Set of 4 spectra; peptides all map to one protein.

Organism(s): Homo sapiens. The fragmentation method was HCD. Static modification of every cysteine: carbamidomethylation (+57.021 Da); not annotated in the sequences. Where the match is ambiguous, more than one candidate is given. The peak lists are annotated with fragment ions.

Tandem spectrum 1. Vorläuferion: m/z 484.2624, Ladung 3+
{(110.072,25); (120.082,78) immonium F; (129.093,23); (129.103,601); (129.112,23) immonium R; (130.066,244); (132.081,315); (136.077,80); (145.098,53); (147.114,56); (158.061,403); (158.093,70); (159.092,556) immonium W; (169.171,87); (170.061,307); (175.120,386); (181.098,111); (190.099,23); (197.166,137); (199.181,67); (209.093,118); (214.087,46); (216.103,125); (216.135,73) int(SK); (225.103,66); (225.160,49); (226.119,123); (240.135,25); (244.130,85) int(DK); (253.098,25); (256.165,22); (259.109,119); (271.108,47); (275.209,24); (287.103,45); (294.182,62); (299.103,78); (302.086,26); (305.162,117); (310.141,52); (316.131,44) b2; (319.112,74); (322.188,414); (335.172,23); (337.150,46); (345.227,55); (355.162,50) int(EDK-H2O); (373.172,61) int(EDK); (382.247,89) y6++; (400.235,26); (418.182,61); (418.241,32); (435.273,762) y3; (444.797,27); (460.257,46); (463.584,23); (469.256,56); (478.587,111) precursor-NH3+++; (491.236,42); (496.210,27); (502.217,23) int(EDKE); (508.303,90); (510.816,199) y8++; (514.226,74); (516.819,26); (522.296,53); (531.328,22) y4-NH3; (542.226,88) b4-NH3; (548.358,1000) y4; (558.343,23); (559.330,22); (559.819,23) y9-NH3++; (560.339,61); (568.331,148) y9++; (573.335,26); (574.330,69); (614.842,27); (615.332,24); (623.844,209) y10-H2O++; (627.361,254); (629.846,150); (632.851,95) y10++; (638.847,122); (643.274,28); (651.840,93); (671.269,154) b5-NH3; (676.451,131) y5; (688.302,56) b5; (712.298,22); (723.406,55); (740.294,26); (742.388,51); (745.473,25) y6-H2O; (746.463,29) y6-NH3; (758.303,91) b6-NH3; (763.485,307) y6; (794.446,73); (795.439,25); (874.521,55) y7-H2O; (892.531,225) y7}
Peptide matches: {"WEDKESKIFRI": "near certain"}

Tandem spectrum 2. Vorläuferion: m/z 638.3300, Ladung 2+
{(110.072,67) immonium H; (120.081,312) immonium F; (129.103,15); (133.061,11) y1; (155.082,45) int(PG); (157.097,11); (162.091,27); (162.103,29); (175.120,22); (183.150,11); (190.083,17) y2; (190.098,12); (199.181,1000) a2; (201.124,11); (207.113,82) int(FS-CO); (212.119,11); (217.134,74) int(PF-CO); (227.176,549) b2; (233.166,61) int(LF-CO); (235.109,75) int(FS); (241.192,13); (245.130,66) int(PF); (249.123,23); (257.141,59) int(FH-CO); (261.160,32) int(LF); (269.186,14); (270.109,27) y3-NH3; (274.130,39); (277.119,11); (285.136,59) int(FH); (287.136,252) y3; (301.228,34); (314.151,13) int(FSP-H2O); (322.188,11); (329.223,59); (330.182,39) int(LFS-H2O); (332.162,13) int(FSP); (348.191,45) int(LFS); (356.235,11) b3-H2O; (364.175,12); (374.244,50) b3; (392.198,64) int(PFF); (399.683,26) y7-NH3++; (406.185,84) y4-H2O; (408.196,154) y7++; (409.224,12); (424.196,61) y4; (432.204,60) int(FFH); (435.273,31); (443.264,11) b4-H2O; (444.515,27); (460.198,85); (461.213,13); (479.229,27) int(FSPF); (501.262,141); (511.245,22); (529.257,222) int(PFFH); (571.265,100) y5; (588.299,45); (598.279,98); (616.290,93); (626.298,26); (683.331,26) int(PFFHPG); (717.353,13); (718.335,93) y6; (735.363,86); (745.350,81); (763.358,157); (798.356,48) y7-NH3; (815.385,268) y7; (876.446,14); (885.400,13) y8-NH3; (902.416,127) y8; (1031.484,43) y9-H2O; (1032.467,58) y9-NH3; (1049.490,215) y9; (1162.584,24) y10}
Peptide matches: {"ILFSPFFHPGN": "near certain"}

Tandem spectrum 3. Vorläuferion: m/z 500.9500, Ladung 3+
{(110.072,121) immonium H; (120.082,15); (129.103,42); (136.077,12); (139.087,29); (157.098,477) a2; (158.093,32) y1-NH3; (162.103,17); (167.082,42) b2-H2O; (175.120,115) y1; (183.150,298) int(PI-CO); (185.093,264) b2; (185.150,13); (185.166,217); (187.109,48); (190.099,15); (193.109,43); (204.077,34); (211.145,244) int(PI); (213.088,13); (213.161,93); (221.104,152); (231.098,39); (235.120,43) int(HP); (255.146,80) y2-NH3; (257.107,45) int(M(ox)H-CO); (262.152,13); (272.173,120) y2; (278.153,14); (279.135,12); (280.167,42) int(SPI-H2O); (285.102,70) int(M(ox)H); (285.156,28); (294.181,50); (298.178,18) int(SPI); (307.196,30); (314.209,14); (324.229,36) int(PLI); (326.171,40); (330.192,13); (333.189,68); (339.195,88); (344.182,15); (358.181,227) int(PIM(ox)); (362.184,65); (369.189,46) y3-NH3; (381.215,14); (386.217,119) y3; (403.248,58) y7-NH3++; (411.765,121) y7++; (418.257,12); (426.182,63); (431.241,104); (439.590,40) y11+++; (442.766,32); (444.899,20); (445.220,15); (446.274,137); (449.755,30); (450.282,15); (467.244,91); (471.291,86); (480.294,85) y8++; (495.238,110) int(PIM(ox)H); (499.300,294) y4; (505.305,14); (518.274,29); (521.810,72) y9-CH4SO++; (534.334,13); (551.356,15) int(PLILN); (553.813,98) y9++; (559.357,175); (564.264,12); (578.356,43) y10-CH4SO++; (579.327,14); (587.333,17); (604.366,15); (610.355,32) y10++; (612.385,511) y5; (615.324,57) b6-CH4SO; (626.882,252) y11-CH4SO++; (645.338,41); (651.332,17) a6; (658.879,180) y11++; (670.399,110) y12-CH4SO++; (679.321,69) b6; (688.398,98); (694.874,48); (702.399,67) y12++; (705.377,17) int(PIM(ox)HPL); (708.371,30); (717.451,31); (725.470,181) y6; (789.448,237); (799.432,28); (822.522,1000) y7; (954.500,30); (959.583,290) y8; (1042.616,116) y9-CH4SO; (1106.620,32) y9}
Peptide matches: {"PSPIM(ox)HPLILNPR": "near certain"}

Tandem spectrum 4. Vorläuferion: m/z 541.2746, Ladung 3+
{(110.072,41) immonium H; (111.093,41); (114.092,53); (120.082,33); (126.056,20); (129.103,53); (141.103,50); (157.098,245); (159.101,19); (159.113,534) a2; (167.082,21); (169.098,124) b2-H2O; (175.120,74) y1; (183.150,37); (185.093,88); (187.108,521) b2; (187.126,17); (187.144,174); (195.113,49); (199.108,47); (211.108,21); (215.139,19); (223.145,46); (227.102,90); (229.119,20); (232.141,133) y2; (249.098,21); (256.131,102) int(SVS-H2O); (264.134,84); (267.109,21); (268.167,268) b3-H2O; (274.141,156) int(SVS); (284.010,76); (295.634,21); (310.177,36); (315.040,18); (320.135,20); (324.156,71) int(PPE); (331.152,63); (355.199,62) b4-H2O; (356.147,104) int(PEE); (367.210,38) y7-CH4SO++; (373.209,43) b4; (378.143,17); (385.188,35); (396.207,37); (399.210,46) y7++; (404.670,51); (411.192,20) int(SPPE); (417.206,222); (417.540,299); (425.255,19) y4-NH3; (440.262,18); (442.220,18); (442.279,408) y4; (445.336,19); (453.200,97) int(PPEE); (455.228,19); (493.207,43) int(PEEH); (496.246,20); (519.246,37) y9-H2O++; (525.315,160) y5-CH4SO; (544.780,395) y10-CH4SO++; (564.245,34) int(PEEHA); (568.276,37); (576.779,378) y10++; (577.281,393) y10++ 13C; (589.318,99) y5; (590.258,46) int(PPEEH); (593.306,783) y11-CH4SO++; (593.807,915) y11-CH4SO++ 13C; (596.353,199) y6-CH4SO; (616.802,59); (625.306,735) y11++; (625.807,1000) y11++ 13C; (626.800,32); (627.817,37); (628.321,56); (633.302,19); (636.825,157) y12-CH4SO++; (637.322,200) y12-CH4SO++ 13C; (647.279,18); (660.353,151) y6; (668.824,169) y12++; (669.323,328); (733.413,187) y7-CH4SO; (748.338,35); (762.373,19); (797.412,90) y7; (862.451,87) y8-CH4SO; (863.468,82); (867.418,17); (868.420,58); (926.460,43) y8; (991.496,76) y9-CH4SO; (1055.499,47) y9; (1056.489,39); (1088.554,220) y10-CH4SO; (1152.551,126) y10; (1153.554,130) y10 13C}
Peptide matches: {"VSVSPPEEHAM(ox)PIGR": "near certain"}

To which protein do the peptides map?
Transcription factor ETV6 (ETV6, P41212).

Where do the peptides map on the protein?
ILFSPFFHPGN (128-138), PSPIMHPLILNPR (270-282), VSVSPPEEHAMPIGR (320-334), WEDKESKIFRI (360-370).

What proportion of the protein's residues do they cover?
Residues covered: 50; residues in the protein: 452; coverage: 11%.